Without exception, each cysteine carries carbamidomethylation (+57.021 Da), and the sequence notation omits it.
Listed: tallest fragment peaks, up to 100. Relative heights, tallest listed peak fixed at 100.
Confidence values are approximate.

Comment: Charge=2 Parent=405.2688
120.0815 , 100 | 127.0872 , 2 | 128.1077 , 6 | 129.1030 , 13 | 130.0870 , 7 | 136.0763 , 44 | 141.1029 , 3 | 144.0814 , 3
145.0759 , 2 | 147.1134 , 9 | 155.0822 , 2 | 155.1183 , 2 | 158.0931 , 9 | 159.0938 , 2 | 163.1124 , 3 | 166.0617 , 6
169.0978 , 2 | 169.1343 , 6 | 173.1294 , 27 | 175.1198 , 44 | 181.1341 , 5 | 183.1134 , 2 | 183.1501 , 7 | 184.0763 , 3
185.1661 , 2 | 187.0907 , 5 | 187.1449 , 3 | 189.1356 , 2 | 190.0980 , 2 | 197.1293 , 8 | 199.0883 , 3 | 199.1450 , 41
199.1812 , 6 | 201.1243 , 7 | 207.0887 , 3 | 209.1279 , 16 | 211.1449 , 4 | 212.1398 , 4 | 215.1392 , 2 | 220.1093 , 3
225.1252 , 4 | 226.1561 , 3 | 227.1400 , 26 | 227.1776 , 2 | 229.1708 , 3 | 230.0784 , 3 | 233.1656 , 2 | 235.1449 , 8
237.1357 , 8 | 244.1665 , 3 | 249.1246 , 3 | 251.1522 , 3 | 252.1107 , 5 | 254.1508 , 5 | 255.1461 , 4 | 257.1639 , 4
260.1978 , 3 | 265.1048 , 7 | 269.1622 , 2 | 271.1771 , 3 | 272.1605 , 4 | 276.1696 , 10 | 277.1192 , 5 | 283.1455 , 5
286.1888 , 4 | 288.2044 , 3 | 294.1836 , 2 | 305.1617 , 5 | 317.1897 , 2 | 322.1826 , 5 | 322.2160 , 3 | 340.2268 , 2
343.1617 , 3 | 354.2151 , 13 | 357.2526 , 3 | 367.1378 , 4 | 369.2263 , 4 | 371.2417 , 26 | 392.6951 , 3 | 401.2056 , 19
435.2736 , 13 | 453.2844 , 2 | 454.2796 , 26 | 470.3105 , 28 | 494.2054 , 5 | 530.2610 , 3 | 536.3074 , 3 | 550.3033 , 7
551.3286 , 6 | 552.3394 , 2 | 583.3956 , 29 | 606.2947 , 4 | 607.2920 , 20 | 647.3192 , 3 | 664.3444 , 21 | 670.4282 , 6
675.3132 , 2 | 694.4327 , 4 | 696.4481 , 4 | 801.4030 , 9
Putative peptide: (+26)-LSIVPVR (strong, 90%)
Monoisotopic mass: 808.5171 Da | Precursor mass error: +7.4 ppm | Explained intensity: 30% | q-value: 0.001 | Organism: Homo sapiens | Order taken from the database: P5-V6
Assignments: 158.0931 [y1-NH3] | 175.1198 [y1] | 199.1450 [a2] | 209.1279 [b2-H2O] | 227.1400 [b2] | 257.1639 [y2-NH3] | 322.2160 [b3-H2O] | 340.2268 [b3] | 354.2151 [y3-NH3] | 371.2417 [y3] | 453.2844 [y4-NH3] | 470.3105 [y4] | 583.3956 [y5] | 670.4282 [y6]

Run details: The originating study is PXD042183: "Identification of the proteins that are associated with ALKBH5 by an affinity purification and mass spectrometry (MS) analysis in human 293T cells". Biological source: Homo sapiens. Nuclear extracts of HA-ALKBH5 293T cells immunoprecipitated with anti-HA antibody and protein A/G beads, run briefly into SDS gel, single gel slice excised, digested, analysed on Q Exactive. Recorded for this sample: strain: HEK293T; material: nuclear extract; genotype: overexpression of HA-tagged ALKBH5; treatment: anti-HA affinity purification (bait HA-ALKBH5); medium: DMEM with 10% fetal bovine serum; extract: anti-HA immunoprecipitate, in-gel. Enzyme used for proteolysis: trypsin. Note that the data were acquired on Q Exactive with HCD fragmentation.